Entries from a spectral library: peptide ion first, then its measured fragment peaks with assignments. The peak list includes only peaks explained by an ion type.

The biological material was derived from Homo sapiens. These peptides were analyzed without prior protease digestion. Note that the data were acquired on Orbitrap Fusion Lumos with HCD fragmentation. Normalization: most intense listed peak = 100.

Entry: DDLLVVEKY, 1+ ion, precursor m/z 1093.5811
310.176 (19) (y2);
316.151 (18) (a3);
344.145 (100) (b3);
439.217 (13) (y3);
457.230 (73) (b4);
538.287 (17) (y4);
556.298 (48) (b5);
637.351 (12) (y5)
Assignment confidence: near certain

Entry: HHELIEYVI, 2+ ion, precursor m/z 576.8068
110.071 (3) (Imm-H);
132.102 (14) (y1);
136.076 (65) (Imm-Y);
215.139 (1) (EL-28 internal);
231.170 (16) (y2);
235.144 (7) (YV-28 internal);
243.134 (3) (EL internal);
247.130 (1) (a2);
249.099 (1) (HE-18 internal);
263.139 (5) (YV internal);
265.118 (2) (EY-28 internal);
267.109 (1) (HE internal);
275.125 (14) (b2);
293.114 (4) (EY internal);
315.671 (4) (b5(2+));
380.193 (29) (b6(2+));
386.157 (3) (b3-18);
392.181 (2) (EYV internal);
404.168 (6) (b3);
461.725 (15) (b7(2+));
489.258 (2) (a4);
493.275 (2) (HELI internal);
517.251 (18) (b4);
602.342 (4) (a5);
612.330 (1) (b5-18);
630.336 (22) (b5);
731.385 (5) (a6);
741.367 (3) (b6-18);
759.378 (100) (b6);
894.447 (18) (a7);
904.434 (4) (b7-18);
922.442 (84) (b7);
993.514 (4) (a8);
1021.511 (14) (b8)
Assignment confidence: near certain